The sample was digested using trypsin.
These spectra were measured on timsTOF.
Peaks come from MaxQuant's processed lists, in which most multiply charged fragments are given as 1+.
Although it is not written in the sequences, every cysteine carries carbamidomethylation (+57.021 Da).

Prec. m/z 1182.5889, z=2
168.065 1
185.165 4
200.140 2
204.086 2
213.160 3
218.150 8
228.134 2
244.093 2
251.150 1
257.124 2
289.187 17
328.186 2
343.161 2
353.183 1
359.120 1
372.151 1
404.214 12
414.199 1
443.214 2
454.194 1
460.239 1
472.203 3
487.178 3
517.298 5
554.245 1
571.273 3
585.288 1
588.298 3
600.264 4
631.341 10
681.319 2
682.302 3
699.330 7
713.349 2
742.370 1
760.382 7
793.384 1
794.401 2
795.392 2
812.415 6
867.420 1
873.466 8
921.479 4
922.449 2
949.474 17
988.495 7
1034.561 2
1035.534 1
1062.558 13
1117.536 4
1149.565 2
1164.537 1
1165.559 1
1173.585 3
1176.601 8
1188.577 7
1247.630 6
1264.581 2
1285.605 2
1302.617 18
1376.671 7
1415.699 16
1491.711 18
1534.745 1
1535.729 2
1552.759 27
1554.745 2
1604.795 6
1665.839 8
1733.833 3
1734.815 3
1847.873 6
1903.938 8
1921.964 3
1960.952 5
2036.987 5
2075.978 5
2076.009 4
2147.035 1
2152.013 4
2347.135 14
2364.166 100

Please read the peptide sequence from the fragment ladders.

At charge 2+, a precursor m/z of 1182.5889 gives a neutral mass of 2363.163 Da.

y series | from C-terminus | start H2O + H+ (19.018):
y2 218.150: +199.132 = a gap, perhaps A + K
y3 289.187: +71.037 = A
y4 404.214: +115.027 = D
y5 517.298: +113.084 = L/I
y6 631.341: +114.043 = N
y7 760.382: +129.041 = E
y8 873.466: +113.084 = L/I
y9 988.495: +115.029 = D
y10 1117.536: +129.041 = E
y11 1188.577: +71.041 = A
y12 1302.617: +114.040 = N
y13 1415.699: +113.082 = L/I
y14 1552.759: +137.060 = H
y15 1665.839: +113.080 = L/I
y17 1921.964: +256.125 = a mass that would fit Q + Q
y18 2036.987: +115.023 = D
y19 2152.013: +115.026 = D
End of the y ladder to MH+: 212.16 = a gap, perhaps L/I + V

We read the b series from the N-terminus, starting from a proton (1.007):
b2 213.160: +212.153 = a gap, perhaps L/I + V
b3 328.186: +115.026 = D
b4 443.214: +115.028 = D
b5 571.273: +128.059 = Q
b6 699.330: +128.057 = Q
b7 812.415: +113.085 = L/I
b8 949.474: +137.059 = H
b9 1062.558: +113.084 = L/I
b10 1176.601: +114.043 = N
b11 1247.630: +71.029 = A
b12 1376.671: +129.041 = E
b13 1491.711: +115.040 = D
b14 1604.795: +113.084 = L/I
b15 1733.833: +129.038 = E
b16 1847.873: +114.040 = N
b17 1960.952: +113.079 = L/I
b18 2075.978: +115.026 = D
b19 2147.035: +71.057 = A
Between the last b ion and the whole peptide (MH+ - H2O): 199.12 = a gap, perhaps A + K

Partial sequence: {212.153}DDQQLHLNAEDLENLDA{199.132}. I and L are not distinguished.

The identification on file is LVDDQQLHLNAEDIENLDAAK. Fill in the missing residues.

The gap of 212.153 is LV, calculated 212.152.
The gap of 199.132 is AK, calculated 199.132.
Peptide mass: 2363.160 Da (calculated).

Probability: 0.99
Annotated peaks:
ion	m/z
y2	218.150
y3	289.187
y4	404.214
y5	517.298
y6	631.341
y7	760.382
y8	873.466
y9	988.495
y10	1117.536
y11	1188.577
y12	1302.617
y13	1415.699
y14	1552.759
y15	1665.839
y17	1921.964
y18	2036.987
y19	2152.013
b2	213.160
b3	328.186
b4	443.214
b5	571.273
b6	699.330
b7	812.415
b8	949.474
b9	1062.558
b10	1176.601
b11	1247.630
b12	1376.671
b13	1491.711
b14	1604.795
b15	1733.833
b15++	867.420
b16	1847.873
b17	1960.952
b18	2075.978
b19	2147.035
y2-H2O	200.140
y7-H2O	742.370
y14-H2O	1534.745
y14-NH3	1535.729
y17-H2O	1903.938
b5-NH3	554.245
b6-H2O	681.319
b6-NH3	682.302
b7-H2O	794.401
b7-NH3	795.392
a2	185.165
a8	921.479
a9	1034.561
precursor-H2O++	1173.585
precursor	2364.166
internal-LN	228.134
internal-DQ	244.093
internal-LH	251.150
internal-QQ	257.124
internal-NLD	343.161
internal-DDQ	359.120
internal-DQQ	372.151
internal-NLDA	414.199
internal-DIEN	472.203
internal-DDQQ	487.178